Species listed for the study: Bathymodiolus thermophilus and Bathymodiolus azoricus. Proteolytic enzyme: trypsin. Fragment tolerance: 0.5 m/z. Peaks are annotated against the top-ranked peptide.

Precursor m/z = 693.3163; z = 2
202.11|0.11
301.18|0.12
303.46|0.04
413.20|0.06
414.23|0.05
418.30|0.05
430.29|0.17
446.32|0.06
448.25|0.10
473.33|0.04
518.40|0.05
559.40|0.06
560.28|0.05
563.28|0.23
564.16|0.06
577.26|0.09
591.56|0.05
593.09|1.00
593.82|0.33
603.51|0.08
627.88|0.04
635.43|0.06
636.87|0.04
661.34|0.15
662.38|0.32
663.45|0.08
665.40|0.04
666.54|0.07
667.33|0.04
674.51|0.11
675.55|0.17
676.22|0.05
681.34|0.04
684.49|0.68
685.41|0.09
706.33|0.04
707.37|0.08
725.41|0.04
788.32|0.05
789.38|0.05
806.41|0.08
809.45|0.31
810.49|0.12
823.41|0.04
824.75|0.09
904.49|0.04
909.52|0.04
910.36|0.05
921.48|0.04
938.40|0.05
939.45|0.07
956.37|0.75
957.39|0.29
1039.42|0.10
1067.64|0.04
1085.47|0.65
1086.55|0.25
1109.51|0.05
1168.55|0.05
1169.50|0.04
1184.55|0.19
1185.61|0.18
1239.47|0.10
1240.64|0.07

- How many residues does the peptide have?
  Residue count: 12.

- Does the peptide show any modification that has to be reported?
  The answer is yes: oxidation on M6.

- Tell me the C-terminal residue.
  Lysine, i.e. K.

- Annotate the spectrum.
  448.25	y4
563.28	y5 +D
662.38	y6 +V
809.45	y7 +M(+15.99)
956.37	y8 +F
1085.47	y9 +E
1184.55	y10 +V
593.09	y10^2+
202.11	b2 +SN
301.18	b3 +V
430.29	b4 +E
577.26	b5 +F
823.41	b7 +M(+15.99)V
1039.42	b9 +DT
1168.55	b10 +E
1239.47	b11 +A
939.45	y8-NH3
413.20	b4-NH3
559.40	b5-H2O
706.33	b6-H2O
707.37	b6-NH3
806.41	b7-NH3
921.48	b8-NH3
910.36	a8
684.49	prec-H2O^2+
564.16	y5 M+1
663.45	y6 M+1
810.49	y7 M+1
957.39	y8 M+1
1086.55	y9 M+1
1169.50	b10 M+1
1240.64	b11 M+1

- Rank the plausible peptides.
  SNVEFM(+15.99)VDTEAK
Assignment confidence: 99%

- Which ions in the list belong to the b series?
  b2, b3, b4, b5, b7, b9, b10 and b11.

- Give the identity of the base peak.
  The peak at m/z 593.09 comes from y10^2+, that is, the last 10 residues (VEFMVDTEAK), charge 2+.